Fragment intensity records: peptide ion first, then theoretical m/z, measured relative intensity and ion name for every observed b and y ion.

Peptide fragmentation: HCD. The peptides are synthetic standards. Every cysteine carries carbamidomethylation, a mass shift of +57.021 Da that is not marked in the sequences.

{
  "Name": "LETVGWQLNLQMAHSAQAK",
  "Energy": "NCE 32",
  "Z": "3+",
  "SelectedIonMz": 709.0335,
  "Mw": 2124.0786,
  "mz": [147.113, 218.150, 243.134, 321.172, 344.182, 346.208, 417.246, 422.211, 486.240, 504.278, 542.782, 599.803, 641.337, 656.346, 712.374, 720.375, 813.414, 814.409, 841.925, 843.414, 891.459, 941.983, 971.473, 1006.505, 1084.557, 1198.600, 1311.684, 1439.742],
  "rel": [11, 17, 100, 2, 47, 6, 14, 2, 5, 28, 5, 12, 37, 30, 62, 27, 19, 6, 51, 41, 11, 15, 35, 4, 23, 44, 29, 7],
  "assignment": ["y1", "y2", "b2", "y6++", "b3", "y3", "y4", "y8++", "y9++", "y5", "y10++", "y11++", "y6", "y12++", "y7", "y13++", "y14++", "b7", "y15++", "y8", "y16++", "y17++", "y9", "y18++", "y10", "y11", "y12", "y13"]
}

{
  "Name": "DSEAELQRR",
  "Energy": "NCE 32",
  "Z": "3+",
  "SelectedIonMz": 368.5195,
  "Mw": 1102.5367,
  "mz": [175.119, 203.066, 286.685, 351.206, 386.725, 451.246, 494.762, 572.363, 701.405],
  "rel": [91, 5, 33, 25, 100, 55, 20, 4, 4],
  "assignment": ["y1", "b2", "y4++", "y5++", "y6++", "y7++", "y8++", "y4", "y5"]
}

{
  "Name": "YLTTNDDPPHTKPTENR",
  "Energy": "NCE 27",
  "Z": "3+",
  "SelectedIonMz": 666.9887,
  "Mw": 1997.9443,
  "mz": [175.119, 277.155, 289.162, 378.202, 491.757, 540.283, 588.810, 616.305, 646.323, 703.837, 744.400, 760.858, 811.382, 823.347, 845.448, 861.906, 918.448, 1176.612],
  "rel": [2, 11, 3, 4, 5, 3, 100, 6, 4, 4, 2, 13, 18, 3, 2, 48, 3, 3],
  "assignment": ["y1", "b2", "y2", "b3", "y8++", "y9++", "y10++", "y5", "y11++", "y12++", "y6", "y13++", "y14++", "b7", "y7", "y15++", "y16++", "y10"]
}

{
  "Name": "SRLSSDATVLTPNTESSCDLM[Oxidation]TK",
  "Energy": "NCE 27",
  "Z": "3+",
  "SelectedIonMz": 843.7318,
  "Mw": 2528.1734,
  "mz": [147.113, 248.160, 395.196, 409.704, 459.238, 508.280, 515.780, 566.304, 623.307, 646.315, 699.797, 717.353, 722.376, 750.321, 783.338, 818.400, 856.398, 870.370, 917.469, 957.402, 1030.553, 1086.444, 1131.600, 1187.492, 1301.535, 1342.696, 1398.588, 1499.635],
  "rel": [4, 10, 10, 10, 16, 10, 14, 41, 5, 11, 100, 8, 3, 23, 9, 38, 3, 14, 79, 27, 42, 15, 77, 13, 7, 3, 64, 13],
  "assignment": ["y1", "y2", "y3", "b8++", "b9++", "y4", "b10++", "b11++", "y5", "b6", "y12++", "b7", "b14++", "y13++", "y6", "b8", "y15++", "y7", "b9", "y8", "b10", "y9", "b11", "y10", "y11", "b13", "y12", "y13"]
}

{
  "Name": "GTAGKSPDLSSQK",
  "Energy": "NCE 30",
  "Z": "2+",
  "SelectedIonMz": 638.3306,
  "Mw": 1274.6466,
  "mz": [147.113, 159.076, 230.114, 275.171, 362.203, 415.230, 449.235, 502.262, 523.777, 559.296, 562.320, 714.342, 774.399, 827.426, 861.431, 989.526, 1046.548],
  "rel": [31, 20, 7, 6, 10, 7, 11, 28, 11, 30, 30, 8, 100, 10, 75, 10, 11],
  "assignment": ["y1", "b2", "b3", "y2", "y3", "b5", "y4", "b6", "y10++", "y11++", "y5", "b8", "y7", "b9", "y8", "y9", "y10"]
}

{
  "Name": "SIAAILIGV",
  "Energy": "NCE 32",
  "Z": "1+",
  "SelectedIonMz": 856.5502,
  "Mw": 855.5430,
  "mz": [175.108, 201.123, 272.160, 288.192, 343.198, 401.276, 456.282, 569.366, 682.450],
  "rel": [2, 14, 44, 5, 100, 3, 67, 20, 2],
  "assignment": ["y2", "b2", "b3", "y3", "b4", "y4", "b5", "b6", "b7"]
}

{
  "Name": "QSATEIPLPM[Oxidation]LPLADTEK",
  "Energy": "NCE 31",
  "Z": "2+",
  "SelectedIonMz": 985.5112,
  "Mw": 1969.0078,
  "mz": [147.113, 216.098, 287.135, 377.203, 388.183, 492.230, 517.225, 563.267, 565.792, 630.309, 670.860, 773.404, 840.446, 886.488, 1130.576, 1243.660, 1340.713, 1453.797],
  "rel": [3, 18, 17, 8, 11, 6, 43, 10, 17, 21, 6, 66, 3, 16, 62, 6, 100, 8],
  "assignment": ["y1", "b2", "b3", "y3", "b4", "y4", "b5", "y5", "y10++", "b6", "y12++", "y7", "b8", "y8", "y10", "y11", "y12", "y13"]
}

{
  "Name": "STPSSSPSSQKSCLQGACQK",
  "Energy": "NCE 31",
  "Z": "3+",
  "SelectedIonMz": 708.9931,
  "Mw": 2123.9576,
  "mz": [147.113, 189.087, 435.202, 563.261, 590.284, 654.313, 691.319, 697.829, 741.345, 781.859, 789.872, 804.403, 833.388, 876.904, 920.420, 925.904, 964.434, 968.946, 1051.466, 1179.561],
  "rel": [4, 34, 12, 27, 4, 4, 11, 5, 8, 8, 94, 5, 32, 60, 66, 8, 15, 100, 22, 5],
  "assignment": ["y1", "b2", "y3", "y5", "y10++", "y11++", "y6", "y12++", "y13++", "b15++", "y14++", "y7", "y15++", "y16++", "y17++", "b18++", "y8", "y18++", "y9", "y10"]
}

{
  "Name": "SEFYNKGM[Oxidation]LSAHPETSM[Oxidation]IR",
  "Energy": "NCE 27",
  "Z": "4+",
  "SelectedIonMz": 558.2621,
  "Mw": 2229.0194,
  "mz": [175.119, 217.082, 364.150, 425.210, 522.270, 530.597, 568.612, 572.774, 622.966, 671.989, 715.003, 731.345, 795.392, 826.373, 849.413, 852.414],
  "rel": [3, 25, 3, 11, 3, 6, 18, 3, 33, 100, 5, 10, 6, 1, 9, 3],
  "assignment": ["y1", "b2", "b3", "y7++", "y4", "y14+++", "y15+++", "y10++", "y16+++", "y17+++", "y18+++", "y13++", "y14++", "b7", "y7", "y15++"]
}

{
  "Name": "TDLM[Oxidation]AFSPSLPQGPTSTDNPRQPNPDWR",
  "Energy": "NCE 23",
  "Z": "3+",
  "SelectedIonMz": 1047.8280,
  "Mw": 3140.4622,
  "mz": [175.119, 217.082, 330.166, 361.198, 477.201, 548.238, 583.297, 640.318, 695.307, 782.339, 791.871, 879.392, 890.922, 919.432, 966.424, 983.462, 1031.988, 1079.508, 1088.530, 1132.046, 1180.573, 1224.089, 1279.629, 1297.623, 1304.619, 1333.141, 1333.629, 1406.659],
  "rel": [1, 2, 7, 22, 18, 21, 2, 4, 24, 23, 1, 1, 4, 10, 2, 1, 86, 11, 7, 6, 100, 74, 3, 32, 2, 23, 33, 3],
  "assignment": ["y1", "b2", "b3", "y2", "b4", "b5", "y9++", "y10++", "b6", "b7", "y13++", "b8", "y15++", "y16++", "b9", "y17++", "y18++", "b10", "y19++", "y20++", "y21++", "y22++", "y10", "y23++", "b12", "y24++", "b25++", "y25++"]
}

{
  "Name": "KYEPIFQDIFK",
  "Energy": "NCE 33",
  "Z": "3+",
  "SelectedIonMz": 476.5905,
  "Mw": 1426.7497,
  "mz": [147.113, 292.166, 294.181, 399.213, 407.265, 421.208, 518.261, 522.292, 631.345, 650.351, 778.413, 797.419],
  "rel": [27, 15, 54, 10, 27, 71, 93, 51, 84, 52, 12, 100],
  "assignment": ["y1", "b2", "y2", "y6++", "y3", "b3", "b4", "y4", "b5", "y5", "b6", "y6"]
}

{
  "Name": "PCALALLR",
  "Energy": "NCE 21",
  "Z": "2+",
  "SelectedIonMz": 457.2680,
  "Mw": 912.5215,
  "mz": [175.119, 258.091, 288.203, 329.128, 401.287, 408.742, 442.212, 472.324, 513.249, 585.408, 626.333, 656.445, 739.417, 816.476],
  "rel": [10, 79, 5, 31, 10, 18, 13, 31, 6, 34, 6, 100, 2, 56],
  "assignment": ["y1", "b2", "y2", "b3", "y3", "y7++", "b4", "y4", "b5", "y5", "b6", "y6", "b7", "y7"]
}